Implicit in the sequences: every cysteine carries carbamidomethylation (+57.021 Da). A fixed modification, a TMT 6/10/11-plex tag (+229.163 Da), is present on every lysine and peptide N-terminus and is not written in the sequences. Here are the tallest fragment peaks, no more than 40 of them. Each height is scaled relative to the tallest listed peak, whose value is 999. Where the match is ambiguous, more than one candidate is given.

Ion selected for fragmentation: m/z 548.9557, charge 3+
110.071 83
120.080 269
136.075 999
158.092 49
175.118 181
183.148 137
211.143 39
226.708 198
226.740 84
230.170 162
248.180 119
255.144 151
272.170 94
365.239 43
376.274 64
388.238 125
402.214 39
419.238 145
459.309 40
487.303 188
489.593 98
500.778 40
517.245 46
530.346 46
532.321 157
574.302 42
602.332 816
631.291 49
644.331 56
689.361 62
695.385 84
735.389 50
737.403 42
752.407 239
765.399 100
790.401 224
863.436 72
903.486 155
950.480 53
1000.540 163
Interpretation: GTVDYQGYIFPR, 0.99
Modifications: only the fixed ones
Theoretical neutral mass: 1643.8510 Da
Mass error: -3.5 ppm
Intensity explained: 69%
Observed mass: 1643.845 Da
Order taken from the database: G1-T2
Assigned peaks:
175.118	y1+
272.170	y2+
419.238	y3+
532.321	y4+
695.385	y5+
752.407	y6+
388.238	b2+
487.303	b3+
602.332	b4+
765.399	b5+
950.480	b7+
158.092	y1-NH3+
255.144	y2-NH3+
402.214	y3-NH3+
863.436	y7-NH3+
459.309	a3+
737.403	a5+
120.080	immonium F
136.075	immonium Y
230.170	intact tag

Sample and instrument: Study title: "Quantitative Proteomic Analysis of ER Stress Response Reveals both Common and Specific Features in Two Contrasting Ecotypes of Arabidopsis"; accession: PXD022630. The sample comes from Arabidopsis thaliana. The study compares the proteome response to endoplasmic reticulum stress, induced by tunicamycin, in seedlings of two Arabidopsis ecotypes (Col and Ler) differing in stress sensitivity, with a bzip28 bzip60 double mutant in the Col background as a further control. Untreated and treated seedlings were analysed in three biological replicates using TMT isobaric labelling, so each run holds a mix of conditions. Digestion of the proteins employed trypsin. Spectra were recorded on Q Exactive using HCD fragmentation.